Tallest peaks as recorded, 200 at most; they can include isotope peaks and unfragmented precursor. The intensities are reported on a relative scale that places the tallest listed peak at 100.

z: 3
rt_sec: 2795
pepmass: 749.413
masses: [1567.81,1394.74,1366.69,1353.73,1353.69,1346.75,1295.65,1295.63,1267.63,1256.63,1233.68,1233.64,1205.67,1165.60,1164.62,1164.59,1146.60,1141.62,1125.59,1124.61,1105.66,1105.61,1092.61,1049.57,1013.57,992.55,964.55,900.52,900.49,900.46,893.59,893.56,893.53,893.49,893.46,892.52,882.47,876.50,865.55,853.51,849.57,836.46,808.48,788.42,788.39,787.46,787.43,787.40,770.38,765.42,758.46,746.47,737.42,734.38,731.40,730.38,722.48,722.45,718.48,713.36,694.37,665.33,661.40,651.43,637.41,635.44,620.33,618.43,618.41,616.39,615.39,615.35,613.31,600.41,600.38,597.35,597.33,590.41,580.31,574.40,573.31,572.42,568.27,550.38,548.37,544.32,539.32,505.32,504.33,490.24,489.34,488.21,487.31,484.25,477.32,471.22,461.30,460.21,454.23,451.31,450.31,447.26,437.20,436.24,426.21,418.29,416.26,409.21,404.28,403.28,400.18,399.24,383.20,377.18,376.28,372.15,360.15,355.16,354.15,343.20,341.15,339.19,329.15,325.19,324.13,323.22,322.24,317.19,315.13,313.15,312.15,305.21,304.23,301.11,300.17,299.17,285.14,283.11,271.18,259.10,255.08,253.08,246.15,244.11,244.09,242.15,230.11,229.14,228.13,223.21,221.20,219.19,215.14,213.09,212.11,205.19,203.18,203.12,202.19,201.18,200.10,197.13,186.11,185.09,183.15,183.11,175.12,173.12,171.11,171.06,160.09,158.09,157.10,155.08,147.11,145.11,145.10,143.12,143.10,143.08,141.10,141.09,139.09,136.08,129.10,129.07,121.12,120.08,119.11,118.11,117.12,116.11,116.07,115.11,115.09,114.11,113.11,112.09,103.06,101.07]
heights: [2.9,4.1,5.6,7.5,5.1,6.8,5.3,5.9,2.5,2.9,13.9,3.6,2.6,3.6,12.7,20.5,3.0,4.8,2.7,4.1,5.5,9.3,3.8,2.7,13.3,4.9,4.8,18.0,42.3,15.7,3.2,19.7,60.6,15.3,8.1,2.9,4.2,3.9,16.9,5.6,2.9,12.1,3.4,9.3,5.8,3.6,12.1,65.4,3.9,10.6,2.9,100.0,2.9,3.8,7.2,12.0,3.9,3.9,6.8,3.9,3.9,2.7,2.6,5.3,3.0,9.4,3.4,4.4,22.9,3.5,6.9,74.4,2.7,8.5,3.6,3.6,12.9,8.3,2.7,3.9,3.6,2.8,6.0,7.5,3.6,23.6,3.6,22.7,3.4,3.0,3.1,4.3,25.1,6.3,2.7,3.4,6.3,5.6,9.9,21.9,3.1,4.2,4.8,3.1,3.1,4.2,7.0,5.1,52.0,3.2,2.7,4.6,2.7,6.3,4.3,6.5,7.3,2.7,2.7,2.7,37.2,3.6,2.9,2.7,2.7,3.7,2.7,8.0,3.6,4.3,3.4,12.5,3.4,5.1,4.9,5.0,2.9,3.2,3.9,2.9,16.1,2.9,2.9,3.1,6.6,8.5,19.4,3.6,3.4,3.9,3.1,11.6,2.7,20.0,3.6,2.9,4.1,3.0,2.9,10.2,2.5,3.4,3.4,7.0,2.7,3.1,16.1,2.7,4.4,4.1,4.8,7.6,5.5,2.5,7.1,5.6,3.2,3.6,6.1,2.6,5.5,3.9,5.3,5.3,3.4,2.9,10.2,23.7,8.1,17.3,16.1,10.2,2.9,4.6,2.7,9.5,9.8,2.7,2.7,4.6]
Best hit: [iTRAQ8plex]-VTLQFPDQLLGDAGAVAAR - confident
Monoisotopic mass: 2245.2373 Da
Intensity explained: 54%
Bonds covered: 17 of 18
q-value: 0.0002
Source protein: 2-(3-amino-3-carboxypropyl)histidine synthase subunit 2 (Dph2, Q9CR25)
Location: 50-68
Species: Mus musculus
Neutral mass: 2245.217 Da
Fragment annotation: y1 (175.12), y2 (246.15), y3 (317.19), y4 (416.26), y6 (544.32), y7 (615.35), y8 (730.38), y9 (787.40), y10 (900.49), y11 (1013.57), y12 (1141.62), y13 (1256.63), y14 (1353.73), b1 (404.28), b2 (505.32), b3 (618.41), b4 (746.47), b5 (893.53), b7 (1105.61), b8 (1233.68), b9 (1346.75), y1-NH3 (158.09), y3-NH3 (300.17), y4-NH3 (399.24), y8-NH3 (713.36), y9-NH3 (770.38), y10-H2O (882.47), y12-NH3 (1124.61), b2-H2O (487.31), b3-H2O (600.41), b5-NH3 (876.50), a1 (376.28), a2 (477.32), a3 (590.41), a5 (865.55), AA-CO internal (115.09), AG internal (129.07), AA internal (143.08), LG-CO internal (143.12), LG internal (171.11), PD-CO internal (185.09), TL-H2O internal (197.13), AGA internal (200.10), PD internal (213.09), TL internal (215.14), GAV internal (228.13), LQ internal (242.15), DQ internal (244.09), GDAG internal (301.11), DAGA internal (315.13), PDQ internal (341.15), FPD internal (360.15), PDQL internal (454.23), Q immonium (101.07), R-NH3 immonium (112.09), reporter ion (113.11), reporter ion (114.11), reporter ion (115.11), reporter ion (116.11), reporter ion (117.12), reporter ion (118.11), reporter ion (119.11), reporter ion (121.12)

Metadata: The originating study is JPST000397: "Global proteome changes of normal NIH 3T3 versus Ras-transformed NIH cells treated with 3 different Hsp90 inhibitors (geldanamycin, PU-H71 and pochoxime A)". The sample was sourced from Mus musculus. The proteins underwent trypsin digestion. The peptides were measured on TripleTOF 5600.